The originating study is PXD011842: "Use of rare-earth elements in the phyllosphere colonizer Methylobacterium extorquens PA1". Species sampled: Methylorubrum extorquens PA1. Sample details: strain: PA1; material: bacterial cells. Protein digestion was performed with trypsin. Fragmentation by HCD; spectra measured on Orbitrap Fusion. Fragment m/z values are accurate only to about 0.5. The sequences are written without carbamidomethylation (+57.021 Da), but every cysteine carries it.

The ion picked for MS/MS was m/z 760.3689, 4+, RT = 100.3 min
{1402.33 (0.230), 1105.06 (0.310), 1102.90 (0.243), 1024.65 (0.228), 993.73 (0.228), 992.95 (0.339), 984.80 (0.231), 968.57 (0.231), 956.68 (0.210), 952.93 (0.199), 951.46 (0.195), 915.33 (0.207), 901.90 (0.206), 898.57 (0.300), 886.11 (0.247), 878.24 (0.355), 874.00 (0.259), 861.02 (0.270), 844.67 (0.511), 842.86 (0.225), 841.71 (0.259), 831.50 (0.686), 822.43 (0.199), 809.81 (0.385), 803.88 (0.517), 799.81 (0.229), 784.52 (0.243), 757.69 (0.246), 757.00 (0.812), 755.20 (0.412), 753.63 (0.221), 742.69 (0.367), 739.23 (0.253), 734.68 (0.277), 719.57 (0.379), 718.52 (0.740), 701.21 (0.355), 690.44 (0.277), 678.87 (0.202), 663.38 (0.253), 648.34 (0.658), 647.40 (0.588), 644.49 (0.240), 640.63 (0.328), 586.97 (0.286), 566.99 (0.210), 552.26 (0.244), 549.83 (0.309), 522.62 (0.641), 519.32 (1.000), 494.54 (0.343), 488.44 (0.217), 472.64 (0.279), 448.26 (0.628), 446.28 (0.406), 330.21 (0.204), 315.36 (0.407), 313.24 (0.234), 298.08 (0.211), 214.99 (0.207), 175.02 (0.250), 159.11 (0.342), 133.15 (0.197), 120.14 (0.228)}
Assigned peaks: 120.14 = imm. F; 159.11 = y3++; 175.02 = y1; 313.24 = b4-H2O; 446.28 = b5; 448.26 = y4; 519.32 = y5; 647.40 = y6; 718.52 = y7; 719.57 = y7 isotope; 831.50 = y8; 1024.65 = b20++
Suggested sequence: ATSADPSGNLSFEKEALTLDCLAQAMAAR - probable, 90%
Formula: C127H208N36O46S2
Error: -0.7 ppm